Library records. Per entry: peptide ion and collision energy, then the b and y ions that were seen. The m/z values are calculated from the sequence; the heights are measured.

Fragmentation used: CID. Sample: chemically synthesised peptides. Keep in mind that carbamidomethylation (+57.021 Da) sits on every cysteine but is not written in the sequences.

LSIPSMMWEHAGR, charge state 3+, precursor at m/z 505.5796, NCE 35
201.123 : 3 [b2]; 314.207 : 2 [b3]; 552.739 : 2 [y9^2];
601.266 : 100 [y10^2]; 657.808 : 16 [y11^2]; 701.324 : 6 [y12^2]

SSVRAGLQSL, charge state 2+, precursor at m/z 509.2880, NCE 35
175.071 : 3 [b2]; 219.134 : 49 [y2]; 347.193 : 18 [y3];
400.225 : 15 [b8^2]; 422.256 : 7 [y8^2]; 430.241 : 26 [b4];
443.741 : 85 [b9^2]; 460.277 : 8 [y4]; 465.772 : 5 [y9^2];
501.278 : 78 [b5]; 517.298 : 3 [y5]; 558.299 : 11 [b6];
588.335 : 16 [y6]; 671.383 : 36 [b7]; 744.436 : 11 [y7];
799.442 : 100 [b8]; 843.505 : 7 [y8]; 886.474 : 14 [b9]

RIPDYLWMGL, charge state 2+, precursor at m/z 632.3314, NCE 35
189.123 : 10 [y2]; 270.192 : 11 [b2]; 320.164 : 31 [y3];
379.713 : 2 [b6^2]; 472.753 : 30 [b7^2]; 482.272 : 12 [b4];
506.243 : 33 [y4]; 538.273 : 81 [b8^2]; 566.784 : 100 [b9^2];
619.327 : 12 [y5]; 645.336 : 13 [b5]; 758.420 : 52 [b6];
782.391 : 2 [y6]; 944.499 : 87 [b7]; 994.470 : 15 [y8];
1075.539 : 38 [b8]; 1132.561 : 12 [b9]

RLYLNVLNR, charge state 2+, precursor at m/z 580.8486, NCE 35
175.119 : 33 [y1]; 402.246 : 17 [y3]; 433.256 : 17 [b3];
501.314 : 25 [y4]; 546.340 : 25 [b4]; 615.357 : 25 [y5];
660.383 : 67 [b5]; 728.441 : 33 [y6]; 759.451 : 100 [b6];
872.535 : 92 [b7]; 891.505 : 75 [y7]; 986.578 : 92 [b8];
1004.589 : 100 [y8]

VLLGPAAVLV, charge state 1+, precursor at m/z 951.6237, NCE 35
551.355 : 4 [b6]; 569.366 : 5 [y6]; 622.392 : 25 [b7];
626.387 : 12 [y7]; 721.461 : 100 [b8]; 739.471 : 11 [y8];
834.545 : 82 [b9]

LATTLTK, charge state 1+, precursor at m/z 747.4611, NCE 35
248.160 : 35 [y2]; 286.176 : 13 [b3]; 361.245 : 58 [y3];
387.224 : 54 [b4]; 462.292 : 64 [y4]; 500.308 : 64 [b5];
563.340 : 100 [y5]; 601.356 : 61 [b6]; 634.377 : 29 [y6]

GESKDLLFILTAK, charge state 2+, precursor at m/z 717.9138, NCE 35
218.150 : 1 [y2]; 319.198 : 8 [y3]; 402.198 : 1 [b4];
432.282 : 11 [y4]; 502.277 : 2 [b9^2]; 517.225 : 8 [b5];
545.366 : 10 [y5]; 558.819 : 1 [b10^2]; 581.366 : 14 [y10^2];
609.342 : 1 [b11^2]; 624.882 : 100 [y11^2]; 630.309 : 8 [b6];
689.403 : 2 [y12^2]; 692.434 : 30 [y6]; 743.393 : 11 [b7];
805.518 : 22 [y7]; 890.462 : 9 [b8]; 918.602 : 21 [y8];
1003.546 : 11 [b9]; 1033.629 : 45 [y9]; 1116.630 : 9 [b10];
1161.724 : 3 [y10]; 1217.678 : 4 [b11]; 1248.756 : 4 [y11];
1288.715 : 3 [b12]

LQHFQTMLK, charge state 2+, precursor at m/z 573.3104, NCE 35
242.150 : 9 [b2]; 260.197 : 2 [y2]; 379.209 : 9 [b3];
391.237 : 3 [y3]; 443.716 : 2 [b7^2]; 452.739 : 100 [y7^2];
492.285 : 6 [y4]; 500.258 : 1 [b8^2]; 516.768 : 5 [y8^2];
526.277 : 3 [b4]; 620.344 : 8 [y5]; 654.336 : 3 [b5];
755.383 : 2 [b6]; 767.412 : 28 [y6]; 886.424 : 6 [b7];
904.471 : 57 [y7]; 999.508 : 8 [b8]

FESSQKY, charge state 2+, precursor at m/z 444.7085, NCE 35
182.081 : 9 [y1]; 277.118 : 50 [b2]; 310.176 : 4 [y2];
354.172 : 2 [b6^2]; 364.150 : 5 [b3]; 525.267 : 7 [y4];
579.241 : 4 [b5]; 612.299 : 100 [y5]; 707.336 : 10 [b6];
741.341 : 5 [y6]

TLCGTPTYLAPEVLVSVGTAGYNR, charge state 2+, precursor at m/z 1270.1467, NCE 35
509.247 : 6 [y4]; 533.239 : 2 [b5]; 580.284 : 3 [y5];
681.331 : 3 [y6]; 682.862 : 1 [y13^2]; 738.353 : 33 [y7];
837.421 : 9 [y8]; 894.403 : 2 [b8]; 924.453 : 47 [y9];
1004.031 : 5 [y19^2]; 1007.487 : 5 [b9]; 1023.522 : 16 [y10];
1054.555 : 1 [y20^2]; 1078.524 : 11 [b10]; 1136.606 : 19 [y11];
1163.081 : 8 [y22^2]; 1235.674 : 5 [y12]; 1364.717 : 2 [y13];
1403.688 : 6 [b13]; 1461.770 : 100 [y14]; 1516.772 : 5 [b14];
1532.807 : 47 [y15]; 1615.840 : 10 [b15]; 1645.891 : 17 [y16];
1702.872 : 2 [b16]; 1801.940 : 4 [b17]; 1808.954 : 5 [y17]

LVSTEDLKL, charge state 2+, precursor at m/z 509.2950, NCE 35
213.160 : 21 [b2]; 260.197 : 4 [y2]; 300.192 : 3 [b3];
373.281 : 6 [y3]; 403.219 : 4 [y7^2]; 443.748 : 11 [b8^2];
452.753 : 2 [y8^2]; 488.308 : 3 [y4]; 530.282 : 1 [b5];
617.350 : 3 [y5]; 645.309 : 5 [b6]; 718.398 : 7 [y6];
758.393 : 8 [b7]; 805.430 : 100 [y7]; 886.488 : 10 [b8];
904.499 : 3 [y8]

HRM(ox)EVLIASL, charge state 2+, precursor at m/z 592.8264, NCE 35
219.134 : 6 [y2]; 290.171 : 4 [y3]; 335.160 : 2 [b5^2];
391.703 : 21 [b6^2]; 403.255 : 3 [y4]; 448.245 : 50 [b7^2];
483.763 : 100 [b8^2]; 516.339 : 3 [y5]; 527.279 : 76 [b9^2];
570.245 : 4 [b4]; 669.314 : 9 [b5]; 782.398 : 15 [b6];
895.482 : 18 [b7]; 966.519 : 8 [b8]; 1053.551 : 2 [b9]

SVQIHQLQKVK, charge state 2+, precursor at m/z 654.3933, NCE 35
246.181 : 11 [y2]; 315.166 : 28 [b3]; 374.276 : 11 [y3];
428.250 : 11 [b4]; 440.772 : 11 [y7^2]; 467.759 : 9 [b8^2];
497.314 : 13 [y8^2]; 502.335 : 15 [y4]; 531.806 : 36 [b9^2];
561.343 : 40 [y9^2]; 565.309 : 17 [b5]; 581.341 : 100 [b10^2];
610.877 : 6 [y10^2]; 615.419 : 23 [y5]; 693.368 : 19 [b6];
743.477 : 32 [y6]; 806.452 : 26 [b7]; 880.536 : 83 [y7];
934.510 : 55 [b8]; 993.620 : 32 [y8]; 1062.605 : 55 [b9];
1121.679 : 9 [y9]; 1161.674 : 15 [b10]

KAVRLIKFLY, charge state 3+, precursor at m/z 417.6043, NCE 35
182.081 : 21 [y1]; 295.165 : 3 [y2]; 342.210 : 18 [y5^2];
398.752 : 3 [y6^2]; 478.824 : 3 [b8^2]; 526.337 : 42 [y8^2];
535.366 : 18 [b9^2]; 561.855 : 100 [y9^2]